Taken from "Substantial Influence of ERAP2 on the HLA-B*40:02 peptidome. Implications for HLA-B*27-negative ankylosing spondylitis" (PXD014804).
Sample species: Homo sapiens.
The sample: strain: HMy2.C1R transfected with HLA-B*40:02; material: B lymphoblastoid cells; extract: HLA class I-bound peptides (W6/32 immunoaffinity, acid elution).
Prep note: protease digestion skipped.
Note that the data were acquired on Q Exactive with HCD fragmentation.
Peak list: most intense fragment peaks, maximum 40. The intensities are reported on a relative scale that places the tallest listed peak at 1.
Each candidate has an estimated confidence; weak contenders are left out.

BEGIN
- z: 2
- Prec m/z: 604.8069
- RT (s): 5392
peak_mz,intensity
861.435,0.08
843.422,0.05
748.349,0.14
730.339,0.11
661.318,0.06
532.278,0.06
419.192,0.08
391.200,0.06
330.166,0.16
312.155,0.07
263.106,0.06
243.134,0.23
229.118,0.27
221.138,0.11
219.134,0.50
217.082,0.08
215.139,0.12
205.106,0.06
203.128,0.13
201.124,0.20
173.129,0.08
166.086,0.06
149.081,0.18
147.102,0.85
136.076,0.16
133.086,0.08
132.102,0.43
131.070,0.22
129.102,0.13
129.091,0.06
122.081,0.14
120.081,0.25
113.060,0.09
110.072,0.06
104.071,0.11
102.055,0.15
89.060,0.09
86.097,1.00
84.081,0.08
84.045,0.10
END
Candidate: VETPTGYIESL (confidence 0.99)
Modifications: none
Theoretical neutral mass: 1207.5972 Da
Error: +1.7 ppm
Matched intensity: 58%
Cleavages seen: 6 of 10
From protein: Nucleosome assembly protein 1-like 1 (NAP1L1, P55209)
Fragment annotation: 84.05 E-H2O immonium | 86.10 L/I immonium | 102.06 E immonium | 132.10 y1 | 136.08 Y immonium | 201.12 a2 | 215.14 int IE-CO | 217.08 int ES | 219.13 y2 | 229.12 b2 | 243.13 int IE | 312.16 b3-H2O | 330.17 b3 | 419.19 int PTGY | 532.28 int PTGYI | 661.32 int PTGYIE | 730.34 b7-H2O | 748.35 b7 | 843.42 b8-H2O | 861.44 b8